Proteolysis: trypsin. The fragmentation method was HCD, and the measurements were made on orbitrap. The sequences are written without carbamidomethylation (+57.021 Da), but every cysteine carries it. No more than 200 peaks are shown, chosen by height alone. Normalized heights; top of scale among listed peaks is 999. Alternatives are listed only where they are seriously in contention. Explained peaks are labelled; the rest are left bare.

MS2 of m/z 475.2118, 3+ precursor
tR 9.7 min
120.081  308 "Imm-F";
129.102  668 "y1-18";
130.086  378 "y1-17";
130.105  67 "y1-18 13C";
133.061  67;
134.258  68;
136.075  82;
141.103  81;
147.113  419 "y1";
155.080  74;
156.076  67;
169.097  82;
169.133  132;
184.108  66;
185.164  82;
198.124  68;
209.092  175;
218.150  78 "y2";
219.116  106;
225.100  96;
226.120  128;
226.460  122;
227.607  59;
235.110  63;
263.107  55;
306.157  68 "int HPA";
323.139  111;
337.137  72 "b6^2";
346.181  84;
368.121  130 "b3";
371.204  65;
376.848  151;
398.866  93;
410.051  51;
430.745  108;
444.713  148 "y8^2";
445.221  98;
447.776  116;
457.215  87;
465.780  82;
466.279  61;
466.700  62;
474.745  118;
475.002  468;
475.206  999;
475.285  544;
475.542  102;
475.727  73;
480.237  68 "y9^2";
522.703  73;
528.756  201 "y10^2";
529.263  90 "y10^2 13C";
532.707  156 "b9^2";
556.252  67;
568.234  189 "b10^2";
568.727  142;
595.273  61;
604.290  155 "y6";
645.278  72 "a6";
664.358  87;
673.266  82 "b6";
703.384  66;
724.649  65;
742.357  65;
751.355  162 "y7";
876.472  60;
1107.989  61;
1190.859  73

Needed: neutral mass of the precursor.
It comes to 1422.614 Da, via (m/z − 1.00728) × 3.

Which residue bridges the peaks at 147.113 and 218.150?
With a residue mass of 71.037, alanine (A) matches the gap of 71.037.

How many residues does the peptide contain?
Residues: 13.

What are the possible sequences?
DDHPAHFDEAAAK, probability 99%

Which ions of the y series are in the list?
y1, y2, y6, y7, y8, y9 and y10.

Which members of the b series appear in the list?
b3, b6, b9 and b10.